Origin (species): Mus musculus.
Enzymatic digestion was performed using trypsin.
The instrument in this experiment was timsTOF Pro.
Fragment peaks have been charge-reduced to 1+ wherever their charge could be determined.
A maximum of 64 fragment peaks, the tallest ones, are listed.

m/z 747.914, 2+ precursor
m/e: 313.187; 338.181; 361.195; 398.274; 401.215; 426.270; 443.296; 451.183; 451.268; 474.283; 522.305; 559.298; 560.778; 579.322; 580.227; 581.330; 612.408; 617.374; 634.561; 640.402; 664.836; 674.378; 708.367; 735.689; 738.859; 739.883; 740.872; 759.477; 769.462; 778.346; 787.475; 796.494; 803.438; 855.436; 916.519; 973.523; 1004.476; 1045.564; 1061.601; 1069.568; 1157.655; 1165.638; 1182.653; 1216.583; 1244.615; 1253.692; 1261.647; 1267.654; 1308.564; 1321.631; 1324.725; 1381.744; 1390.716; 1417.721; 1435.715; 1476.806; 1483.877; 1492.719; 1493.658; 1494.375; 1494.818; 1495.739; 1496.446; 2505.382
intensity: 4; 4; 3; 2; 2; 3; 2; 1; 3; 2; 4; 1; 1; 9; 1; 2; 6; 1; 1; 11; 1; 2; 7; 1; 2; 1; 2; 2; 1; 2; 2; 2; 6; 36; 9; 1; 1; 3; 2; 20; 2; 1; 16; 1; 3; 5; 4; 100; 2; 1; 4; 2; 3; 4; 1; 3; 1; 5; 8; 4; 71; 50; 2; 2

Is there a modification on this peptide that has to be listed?
Yes, specifically hydroxyisobutyrylation on K6.

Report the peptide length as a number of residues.
13 residues in total.

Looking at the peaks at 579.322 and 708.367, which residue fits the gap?
The gap is 129.045, which matches glutamate (E), residue mass 129.043.

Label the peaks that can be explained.
338.181 y2, 451.268 y3, 522.305 y4, 579.322 y5, 708.367 y6, 855.436 y7, 1069.568 y8, 1182.653 y9, 1253.692 y10, 1324.725 y11, 313.187 b4, 426.270 b5, 640.402 b6, 787.475 b7, 916.519 b8, 973.523 b9, 1157.655 b11, 1165.638 y9-NH3, 769.462 b7-H2O, 398.274 a5, 612.408 a6, 759.477 a7

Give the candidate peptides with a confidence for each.
  GLAALK[+86.0368]FEGAIYR 0.90

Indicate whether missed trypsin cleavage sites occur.
Missed cleavages: none.

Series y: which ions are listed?
y2, y3, y4, y5, y6, y7, y8, y9, y10 and y11.